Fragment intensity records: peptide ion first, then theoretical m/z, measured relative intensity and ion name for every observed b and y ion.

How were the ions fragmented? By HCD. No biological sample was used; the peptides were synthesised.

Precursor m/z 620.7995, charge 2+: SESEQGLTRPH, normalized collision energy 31
x=156.077 y=29 [y1]
x=217.082 y=70 [b2]
x=253.130 y=44 [y2]
x=304.114 y=23 [b3]
x=404.725 y=11 [y7++]
x=409.231 y=14 [y3]
x=433.157 y=12 [b4]
x=510.278 y=44 [y4]
x=512.762 y=46 [y9++]
x=623.362 y=15 [y5]
x=680.384 y=100 [y6]
x=808.442 y=55 [y7]
x=937.485 y=23 [y8]
x=988.469 y=24 [b9]
x=1024.517 y=36 [y9]

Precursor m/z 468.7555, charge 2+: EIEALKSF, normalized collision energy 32
x=166.086 y=55 [y1]
x=243.134 y=15 [b2]
x=253.118 y=21 [y2]
x=372.177 y=4 [b3]
x=381.213 y=100 [y3]
x=494.297 y=37 [y4]
x=565.334 y=34 [y5]
x=694.377 y=42 [y6]

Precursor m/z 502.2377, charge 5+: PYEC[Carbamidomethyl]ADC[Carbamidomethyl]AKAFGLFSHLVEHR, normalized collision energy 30
x=175.119 y=37 [y1]
x=261.123 y=37 [b2]
x=264.149 y=5 [y6+++]
x=312.178 y=50 [y2]
x=342.182 y=15 [y8+++]
x=390.166 y=37 [b3]
x=395.720 y=59 [y6++]
x=439.236 y=49 [y7++]
x=441.220 y=26 [y3]
x=512.770 y=100 [y8++]
x=537.963 y=5 [y14+++]
x=540.289 y=72 [y4]
x=550.197 y=46 [b4]
x=569.312 y=15 [y9++]
x=583.734 y=21 [b10++]
x=591.307 y=40 [y15+++]
x=597.823 y=44 [y10++]
x=621.234 y=8 [b5]
x=629.649 y=34 [y16+++]
x=653.373 y=83 [y5]
x=671.357 y=27 [y11++]
x=706.875 y=44 [y12++]
x=736.261 y=19 [b6]
x=770.923 y=19 [y13++]
x=790.432 y=25 [y6]
x=806.441 y=13 [y14++]
x=877.464 y=22 [y7]
x=967.328 y=7 [b8]
x=1024.532 y=5 [y8]

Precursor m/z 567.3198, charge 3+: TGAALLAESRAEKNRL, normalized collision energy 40
x=132.102 y=31 [y1]
x=159.076 y=91 [b2]
x=230.114 y=66 [b3]
x=288.203 y=2 [y2]
x=301.151 y=20 [b4]
x=402.246 y=3 [y3]
x=414.235 y=6 [b5]
x=443.764 y=1 [y7++]
x=487.281 y=35 [y8++]
x=530.341 y=12 [y4]
x=551.802 y=8 [y9++]
x=587.320 y=82 [y10++]
x=643.862 y=100 [y11++]
x=700.404 y=46 [y12++]
x=730.421 y=9 [y6]
x=735.923 y=37 [y13++]
x=771.442 y=22 [y14++]
x=799.952 y=22 [y15++]

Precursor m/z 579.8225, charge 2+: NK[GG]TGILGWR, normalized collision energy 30
x=175.119 y=7 [y1]
x=357.188 y=33 [b2]
x=361.198 y=3 [y2]
x=418.220 y=23 [y3]
x=458.236 y=11 [b3]
x=515.257 y=1 [b4]
x=522.801 y=22 [y8++]
x=531.304 y=23 [y4]
x=628.341 y=4 [b5]
x=644.388 y=6 [y5]
x=701.409 y=45 [y6]
x=741.425 y=3 [b6]
x=802.457 y=100 [y7]
x=1044.595 y=2 [y8]

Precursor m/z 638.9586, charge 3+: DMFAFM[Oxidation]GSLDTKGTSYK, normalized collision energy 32
x=147.113 y=41 [y1]
x=199.108 y=4 [y3++]
x=247.075 y=100 [b2]
x=310.176 y=17 [y2]
x=392.714 y=16 [y7++]
x=394.143 y=43 [b3]
x=397.208 y=19 [y3]
x=450.227 y=4 [y8++]
x=465.180 y=6 [b4]
x=498.256 y=5 [y4]
x=550.285 y=7 [y10++]
x=555.277 y=40 [y5]
x=578.796 y=53 [y11++]
x=652.314 y=81 [y12++]
x=683.372 y=14 [y6]
x=725.848 y=99 [y13++]
x=761.366 y=81 [y14++]
x=784.420 y=36 [y7]
x=834.901 y=70 [y15++]
x=899.447 y=39 [y8]
x=1012.531 y=24 [y9]
x=1099.563 y=19 [y10]
x=1156.584 y=79 [y11]

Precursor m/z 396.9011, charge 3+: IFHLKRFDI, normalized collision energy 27
x=132.102 y=5 [y1]
x=396.242 y=4 [y6++]
x=398.219 y=10 [b3]
x=464.772 y=52 [y7++]
x=529.301 y=6 [b8++]
x=538.306 y=100 [y8++]
x=550.298 y=6 [y4]
x=678.393 y=24 [y5]
x=791.477 y=43 [y6]

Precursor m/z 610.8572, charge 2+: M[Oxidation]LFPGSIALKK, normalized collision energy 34
x=147.113 y=6 [y1]
x=261.127 y=44 [b2]
x=275.208 y=7 [y2]
x=388.292 y=7 [y3]
x=407.263 y=12 [y8++]
x=408.195 y=50 [b3]
x=459.329 y=8 [y4]
x=480.797 y=5 [y9++]
x=572.413 y=2 [y5]
x=659.445 y=3 [y6]
x=716.466 y=9 [y7]
x=813.519 y=100 [y8]
x=960.588 y=29 [y9]
x=1073.672 y=3 [y10]

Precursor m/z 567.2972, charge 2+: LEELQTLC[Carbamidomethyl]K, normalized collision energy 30
x=147.113 y=10 [y1]
x=243.134 y=68 [b2]
x=307.143 y=25 [y2]
x=372.177 y=24 [b3]
x=381.713 y=1 [y6++]
x=420.228 y=10 [y3]
x=485.261 y=3 [b4]
x=510.755 y=2 [y8++]
x=521.275 y=31 [y4]
x=613.319 y=2 [b5]
x=649.334 y=30 [y5]
x=714.367 y=2 [b6]
x=762.418 y=36 [y6]
x=891.460 y=100 [y7]
x=1020.503 y=34 [y8]

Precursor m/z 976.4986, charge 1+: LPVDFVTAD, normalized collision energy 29
x=211.144 y=40 [b2]
x=306.130 y=13 [y3]
x=310.213 y=16 [b3]
x=425.239 y=95 [b4]
x=572.308 y=100 [b5]
x=671.376 y=53 [b6]
x=772.424 y=16 [b7]
x=843.461 y=12 [b8]

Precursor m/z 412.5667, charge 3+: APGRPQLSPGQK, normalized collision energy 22
x=169.097 y=39 [b2]
x=404.227 y=3 [b8++]
x=429.246 y=13 [y4]
x=516.278 y=3 [y5]
x=534.301 y=100 [y10++]
x=582.828 y=94 [y11++]

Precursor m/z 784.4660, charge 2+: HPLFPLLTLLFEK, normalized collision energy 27
x=147.113 y=17 [y1]
x=235.119 y=100 [b2]
x=276.155 y=13 [y2]
x=348.203 y=12 [b3]
x=423.224 y=24 [y3]
x=460.274 y=7 [b8++]
x=495.271 y=17 [b4]
x=536.308 y=15 [y4]
x=537.334 y=4 [y9++]
x=573.358 y=3 [b10++]
x=610.868 y=15 [y10++]
x=715.937 y=47 [y12++]
x=750.440 y=10 [y6]
x=818.492 y=4 [b7]
x=863.524 y=9 [y7]
x=919.540 y=9 [b8]
x=1032.624 y=11 [b9]
x=1073.661 y=97 [y9]
x=1145.708 y=13 [b10]
x=1220.729 y=49 [y10]
x=1292.776 y=6 [b11]
x=1333.813 y=53 [y11]
x=1421.819 y=10 [b12]
x=1430.866 y=34 [y12]

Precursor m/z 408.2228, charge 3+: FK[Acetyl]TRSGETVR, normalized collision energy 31
x=175.119 y=14 [y1]
x=318.181 y=3 [b2]
x=375.235 y=7 [y3]
x=402.720 y=4 [y7++]
x=453.244 y=100 [y8++]
x=538.296 y=97 [y9++]
x=561.299 y=4 [y5]
x=648.331 y=10 [y6]